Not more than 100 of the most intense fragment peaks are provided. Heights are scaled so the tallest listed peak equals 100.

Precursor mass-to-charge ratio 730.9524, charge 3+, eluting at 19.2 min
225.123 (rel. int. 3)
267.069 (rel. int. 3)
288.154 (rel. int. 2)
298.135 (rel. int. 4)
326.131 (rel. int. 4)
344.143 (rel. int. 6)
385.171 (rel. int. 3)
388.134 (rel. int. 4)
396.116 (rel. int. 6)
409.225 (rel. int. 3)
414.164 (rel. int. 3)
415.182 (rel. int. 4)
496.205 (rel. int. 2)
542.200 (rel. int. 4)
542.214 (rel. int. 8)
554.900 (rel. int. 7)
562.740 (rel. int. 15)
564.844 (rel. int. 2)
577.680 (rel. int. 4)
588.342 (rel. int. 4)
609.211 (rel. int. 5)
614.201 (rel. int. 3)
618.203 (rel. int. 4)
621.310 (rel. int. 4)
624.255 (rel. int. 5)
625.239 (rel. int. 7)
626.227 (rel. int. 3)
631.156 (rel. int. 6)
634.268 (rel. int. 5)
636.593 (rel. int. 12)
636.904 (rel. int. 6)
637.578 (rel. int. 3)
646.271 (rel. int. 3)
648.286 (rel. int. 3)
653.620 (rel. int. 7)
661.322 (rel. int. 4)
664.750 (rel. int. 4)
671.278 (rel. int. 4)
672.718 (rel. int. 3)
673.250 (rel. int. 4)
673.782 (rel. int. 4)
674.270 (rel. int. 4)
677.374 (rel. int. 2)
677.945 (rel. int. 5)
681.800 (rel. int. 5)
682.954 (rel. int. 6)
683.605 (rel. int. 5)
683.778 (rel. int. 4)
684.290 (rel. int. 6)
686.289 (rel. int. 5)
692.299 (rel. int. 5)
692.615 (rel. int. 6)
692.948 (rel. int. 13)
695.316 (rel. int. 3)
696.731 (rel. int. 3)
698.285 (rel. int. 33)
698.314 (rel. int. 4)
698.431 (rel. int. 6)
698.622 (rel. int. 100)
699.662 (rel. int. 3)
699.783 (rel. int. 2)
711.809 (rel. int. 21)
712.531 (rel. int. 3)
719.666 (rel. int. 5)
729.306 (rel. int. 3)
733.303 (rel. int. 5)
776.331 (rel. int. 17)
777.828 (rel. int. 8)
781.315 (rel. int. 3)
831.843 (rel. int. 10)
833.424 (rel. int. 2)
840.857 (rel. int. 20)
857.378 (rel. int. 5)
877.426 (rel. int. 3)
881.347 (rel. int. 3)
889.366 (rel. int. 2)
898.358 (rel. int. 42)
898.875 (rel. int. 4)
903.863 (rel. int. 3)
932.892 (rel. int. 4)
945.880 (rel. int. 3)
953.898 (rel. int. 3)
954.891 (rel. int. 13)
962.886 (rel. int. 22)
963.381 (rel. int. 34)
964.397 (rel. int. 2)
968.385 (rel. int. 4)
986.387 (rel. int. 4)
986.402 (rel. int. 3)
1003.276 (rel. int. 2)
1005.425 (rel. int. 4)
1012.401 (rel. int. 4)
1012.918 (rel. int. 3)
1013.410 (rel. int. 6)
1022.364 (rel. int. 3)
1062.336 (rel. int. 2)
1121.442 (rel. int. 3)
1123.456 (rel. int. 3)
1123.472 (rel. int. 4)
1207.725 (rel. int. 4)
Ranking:
- S(ph)VEDEEEAVHEQC(cam)QHER: 0.99
Chemical formula: C83H128N27O39PS
Intensity explained: 36%
Bonds covered: 9 of 16
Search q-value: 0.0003
Species: Homo sapiens
Precursor neutral mass: 2189.835 Da
Residues the ladder does not order: S1-V2, E7-V9, C13-R17
Peak assignments:
ion	m/z
b3-98	298.135
int. VED-18	326.131
int. VED	344.143
int. EEE	388.134
b3	396.116
b5-98	542.214
p-98(3+)	698.285
y11(2+)	711.809
y5	729.306
y12(2+)	776.331
y13-18(2+)	831.843
y13(2+)	840.857
y6	857.378
y14-18(2+)	889.366
y14(2+)	898.358
y15-18(2+)	953.898
y15(2+)	962.886
y15(2+)+i	963.381
y7-18	968.385
y7	986.402
y8	1123.472

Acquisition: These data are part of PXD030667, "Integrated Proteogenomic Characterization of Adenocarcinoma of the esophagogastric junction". This one is from Homo sapiens. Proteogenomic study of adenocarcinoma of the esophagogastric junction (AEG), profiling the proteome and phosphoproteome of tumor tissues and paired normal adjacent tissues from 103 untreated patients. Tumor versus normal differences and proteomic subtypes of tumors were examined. Peptides were generated by digestion with trypsin. The experiment used autoflex as its mass spectrometer.